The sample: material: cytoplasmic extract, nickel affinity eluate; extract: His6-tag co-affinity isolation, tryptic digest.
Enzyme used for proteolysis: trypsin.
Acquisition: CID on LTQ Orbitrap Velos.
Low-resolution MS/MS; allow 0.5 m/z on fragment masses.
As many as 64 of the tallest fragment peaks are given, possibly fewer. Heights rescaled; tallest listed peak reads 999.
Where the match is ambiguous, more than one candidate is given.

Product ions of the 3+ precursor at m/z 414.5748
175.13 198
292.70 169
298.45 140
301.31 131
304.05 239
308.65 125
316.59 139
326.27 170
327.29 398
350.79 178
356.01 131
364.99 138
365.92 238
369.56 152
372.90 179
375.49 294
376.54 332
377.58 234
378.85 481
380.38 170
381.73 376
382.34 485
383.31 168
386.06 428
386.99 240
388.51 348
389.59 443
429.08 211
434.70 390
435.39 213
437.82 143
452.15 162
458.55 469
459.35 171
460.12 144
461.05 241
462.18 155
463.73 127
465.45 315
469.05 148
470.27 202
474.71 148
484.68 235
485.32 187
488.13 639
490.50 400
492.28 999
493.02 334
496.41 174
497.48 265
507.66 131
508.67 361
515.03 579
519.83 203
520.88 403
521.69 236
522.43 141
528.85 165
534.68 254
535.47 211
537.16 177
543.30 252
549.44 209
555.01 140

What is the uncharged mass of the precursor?
Result 1240.703 Da; calc: (m/z − 1.00728) × 3.

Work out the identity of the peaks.
175.13 -> y1 +R | 490.50 -> y4 +DAE | 458.55 -> y8 2+ | 515.03 -> y9 2+ +L | 327.29 -> b3 +GRL | 497.48 -> b5 +VA | 434.70 -> b8 2+ +VRD | 534.68 -> b10 2+ +AE

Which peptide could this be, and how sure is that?
GRLVAVRDAER
Probability: 90%
Other candidates: none close

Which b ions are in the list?
b3, b5, b8 and b10.

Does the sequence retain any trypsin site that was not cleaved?
Missed cleavage count: 2; located after R2 and R7.

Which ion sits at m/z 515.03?
Assignment for m/z 515.03: y9 2+, i.e. the last 9 residues (LVAVRDAER), charge 2+.

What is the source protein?
DUF3209 family protein (FQA18_08820, A0A558GB54), residues 86 to 96 (shared; other genes: 1).